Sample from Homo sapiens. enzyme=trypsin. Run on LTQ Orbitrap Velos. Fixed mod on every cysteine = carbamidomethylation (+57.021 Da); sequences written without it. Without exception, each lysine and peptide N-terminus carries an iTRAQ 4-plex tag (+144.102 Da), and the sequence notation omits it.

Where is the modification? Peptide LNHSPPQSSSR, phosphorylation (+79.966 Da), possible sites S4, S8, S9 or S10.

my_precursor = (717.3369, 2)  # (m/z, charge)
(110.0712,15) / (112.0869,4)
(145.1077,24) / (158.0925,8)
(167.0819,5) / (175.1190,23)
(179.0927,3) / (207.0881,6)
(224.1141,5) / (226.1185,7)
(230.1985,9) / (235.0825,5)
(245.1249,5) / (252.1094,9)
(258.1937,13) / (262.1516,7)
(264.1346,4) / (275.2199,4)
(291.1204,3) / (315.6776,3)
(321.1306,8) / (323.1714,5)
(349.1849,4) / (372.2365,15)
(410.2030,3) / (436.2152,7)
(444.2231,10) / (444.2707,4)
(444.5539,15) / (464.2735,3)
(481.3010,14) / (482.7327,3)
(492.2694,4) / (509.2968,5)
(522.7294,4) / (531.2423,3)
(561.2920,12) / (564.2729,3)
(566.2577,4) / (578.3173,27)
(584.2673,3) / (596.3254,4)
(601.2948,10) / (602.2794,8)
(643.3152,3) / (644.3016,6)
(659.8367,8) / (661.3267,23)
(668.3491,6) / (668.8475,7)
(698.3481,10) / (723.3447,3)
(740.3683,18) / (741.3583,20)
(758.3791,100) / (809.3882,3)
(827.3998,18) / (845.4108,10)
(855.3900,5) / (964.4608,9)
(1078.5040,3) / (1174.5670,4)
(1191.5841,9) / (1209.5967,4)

The modification is located at S4, i.e. LNHS(+79.97)PPQSSSR. Putting the modification on S4 matches y4 at 436.2152, y6 at 661.3267 and y7 at 758.3791; putting it on S8 does not. The observation of y4 at 436.2152, y6 at 661.3267 and y7 at 758.3791 is consistent with S4 and inconsistent with S9. Looking at y2 at 262.1516, y6 at 661.3267 and y7 at 758.3791, the match is with S4, not with S10.

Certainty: confident, 99%
Labelled peaks:
mz,ion
110.0712,imm. H
112.0869,imm. R-17
145.1077,whole tag
158.0925,y1-17
175.1190,y1
224.1141,internal NH-28
226.1185,internal PQ
230.1985,a1
245.1249,y2-17
252.1094,internal NH
258.1937,b1
262.1516,y2
323.1714,internal PPQ
349.1849,y3
372.2365,b2
410.2030,internal PPQS
436.2152,y4
481.3010,a3
482.7327,y9-98^2+
492.2694,b3-17
509.2968,b3
564.2729,y5
578.3173,b4-98
584.2673,internal PPQSSS
643.3152,y6-18
644.3016,y6-17
661.3267,y6
668.3491,parent-98^2+
668.8475,parent-98^2+ 13C
740.3683,y7-18
741.3583,y7-17
758.3791,y7
827.3998,y8-98
964.4608,y9-98
1078.5040,y10-98